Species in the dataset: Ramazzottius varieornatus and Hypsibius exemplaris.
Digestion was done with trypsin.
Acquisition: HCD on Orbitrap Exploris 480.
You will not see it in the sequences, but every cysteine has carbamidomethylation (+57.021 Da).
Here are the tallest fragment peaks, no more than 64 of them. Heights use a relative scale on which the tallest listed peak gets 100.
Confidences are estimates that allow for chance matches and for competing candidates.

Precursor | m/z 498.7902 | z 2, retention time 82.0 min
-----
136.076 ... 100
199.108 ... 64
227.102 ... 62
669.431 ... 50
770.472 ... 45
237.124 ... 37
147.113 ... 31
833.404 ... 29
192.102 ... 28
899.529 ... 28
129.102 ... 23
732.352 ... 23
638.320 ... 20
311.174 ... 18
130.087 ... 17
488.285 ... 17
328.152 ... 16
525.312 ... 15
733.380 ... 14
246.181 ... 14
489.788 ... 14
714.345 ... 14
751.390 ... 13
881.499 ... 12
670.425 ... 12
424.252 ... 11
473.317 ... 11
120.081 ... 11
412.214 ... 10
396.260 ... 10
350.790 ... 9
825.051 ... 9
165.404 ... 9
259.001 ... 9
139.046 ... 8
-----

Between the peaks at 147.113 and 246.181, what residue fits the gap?
Gap 99.068: valine (V), residue mass 99.068.

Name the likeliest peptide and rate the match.
PETPVNLVK
Confidence: secure, 99%

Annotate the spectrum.
y1-H2O = 129.102, y1-NH3 = 130.087, y1 = 147.113, a2 = 199.108, b2 = 227.102, y2 = 246.181, internal-PVN = 311.174, b3 = 328.152, y4 = 473.317, p-H2O(2+) = 489.788, b6 = 638.320, y6 = 669.431, b7-H2O = 733.380, b7 = 751.390, y7 = 770.472, y8-H2O = 881.499, y8 = 899.529

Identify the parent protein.
Vitellogenin (RvY_01073-1, A0A1D1UL42, Ramazzottius varieornatus), residues 1069 to 1077.

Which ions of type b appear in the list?
b2, b3, b6 and b7.